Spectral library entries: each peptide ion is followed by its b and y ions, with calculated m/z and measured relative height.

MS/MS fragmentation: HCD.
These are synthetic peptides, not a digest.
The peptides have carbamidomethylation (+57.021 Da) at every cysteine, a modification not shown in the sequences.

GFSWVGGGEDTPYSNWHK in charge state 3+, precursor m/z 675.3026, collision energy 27
> 147.11 6 [y1]
> 205.10 14 [b2]
> 284.17 2 [y2]
> 292.13 11 [b3]
> 466.22 12 [y7(2+)]
> 470.25 2 [y3]
> 478.21 5 [b4]
> 516.75 5 [y8(2+)]
> 577.28 6 [b5]
> 584.29 4 [y4]
> 638.78 2 [y10(2+)]
> 667.29 8 [y11(2+)]
> 671.33 8 [y5]
> 695.80 12 [y12(2+)]
> 724.32 100 [y13(2+)]
> 773.85 77 [y14(2+)]
> 834.39 4 [y6]
> 866.89 15 [y15(2+)]
> 910.41 30 [y16(2+)]
> 931.44 39 [y7]
> 1032.49 11 [y8]
> 1147.52 7 [y9]
> 1447.62 5 [y13]

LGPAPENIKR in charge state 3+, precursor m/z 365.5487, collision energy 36
> 171.11 15 [b2]
> 175.12 63 [y1]
> 303.21 20 [y2]
> 378.72 83 [y6(2+)]
> 414.24 11 [y7(2+)]
> 416.30 15 [y3]
> 530.34 67 [y4]
> 659.38 78 [y5]
> 756.44 100 [y6]
> 827.47 27 [y7]

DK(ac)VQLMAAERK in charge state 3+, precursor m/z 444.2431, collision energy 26
> 147.11 2 [y1]
> 152.11 2 [y2(2+)]
> 252.15 6 [y4(2+)]
> 257.14 6 [b4(2+)]
> 286.14 47 [b2]
> 287.67 16 [y5(2+)]
> 303.21 3 [y2]
> 313.68 1 [b5(2+)]
> 353.19 10 [y6(2+)]
> 385.21 21 [b3]
> 409.73 11 [y7(2+)]
> 432.26 12 [y3]
> 473.76 40 [y8(2+)]
> 503.29 42 [y4]
> 513.27 27 [b4]
> 523.29 100 [y9(2+)]
> 574.33 100 [y5]
> 608.35 7 [y10(2+)]
> 626.35 40 [b5]
> 705.37 45 [y6]
> 757.39 2 [b6]
> 818.46 37 [y7]
> 828.43 4 [b7]

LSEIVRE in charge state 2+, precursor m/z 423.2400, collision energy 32
> 201.12 10 [b2]
> 304.16 11 [y2]
> 330.17 9 [b3]
> 403.23 18 [y3]
> 516.31 41 [y4]
> 645.36 58 [y5]
> 732.39 100 [y6]

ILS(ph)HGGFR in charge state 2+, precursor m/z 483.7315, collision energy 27
> 175.12 23 [y1]
> 227.18 33 [b2]
> 287.15 38 [y5(2+)]
> 370.65 71 [y6(2+)]
> 379.21 16 [y3]
> 394.17 15 [b3]
> 427.19 30 [y7(2+)]
> 436.23 100 [y4]
> 573.29 57 [y5]
> 740.29 58 [y6]
> 853.37 7 [y7]